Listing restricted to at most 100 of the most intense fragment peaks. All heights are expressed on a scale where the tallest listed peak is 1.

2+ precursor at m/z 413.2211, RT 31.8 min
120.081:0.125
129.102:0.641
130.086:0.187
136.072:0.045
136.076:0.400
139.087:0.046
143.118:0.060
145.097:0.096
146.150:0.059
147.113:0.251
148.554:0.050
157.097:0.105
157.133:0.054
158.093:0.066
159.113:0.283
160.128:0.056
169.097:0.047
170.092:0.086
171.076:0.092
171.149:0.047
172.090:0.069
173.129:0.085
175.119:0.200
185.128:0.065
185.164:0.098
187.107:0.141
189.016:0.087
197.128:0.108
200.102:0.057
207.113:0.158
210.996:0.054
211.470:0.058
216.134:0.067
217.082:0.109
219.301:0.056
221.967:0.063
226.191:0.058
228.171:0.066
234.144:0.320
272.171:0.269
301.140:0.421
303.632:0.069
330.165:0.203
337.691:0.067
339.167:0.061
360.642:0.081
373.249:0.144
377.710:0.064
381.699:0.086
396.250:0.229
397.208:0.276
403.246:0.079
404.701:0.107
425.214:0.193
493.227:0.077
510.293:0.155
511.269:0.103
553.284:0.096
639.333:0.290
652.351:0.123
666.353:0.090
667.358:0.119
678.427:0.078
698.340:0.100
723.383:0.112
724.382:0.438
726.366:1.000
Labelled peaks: 147.113 (y1); 234.144 (y2); 397.208 (y3); 510.293 (y4); 639.333 (y5); 726.366 (y6); 187.107 (b2); 129.102 (y1-H2O); 130.086 (y1-NH3); 216.134 (y2-H2O); 169.097 (b2-H2O); 159.113 (a2); 330.165 (int(SEL)); 493.227 (int(SELY)); 136.076 (immonium Y)
Peptide matches:
  VSELYSK (99%)
PTMs: none
Molecular formula: C37H60N8O13
Calculated mass: 824.4280 Da
Protein match: Dipeptidyl peptidase 3 (CAALFM_C603960WA, A0A1D8PQB4)
Organism: Candida albicans
Stretches of unproven order: none

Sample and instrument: The sample comes from Candida albicans. Recorded for this sample: strain: SC5314; material: biofilm-derived extracellular vesicles; medium: RPMI 1640 with HEPES; time: 48 h biofilm growth. Digestion enzyme: trypsin. MS/MS acquired on Q Exactive HF.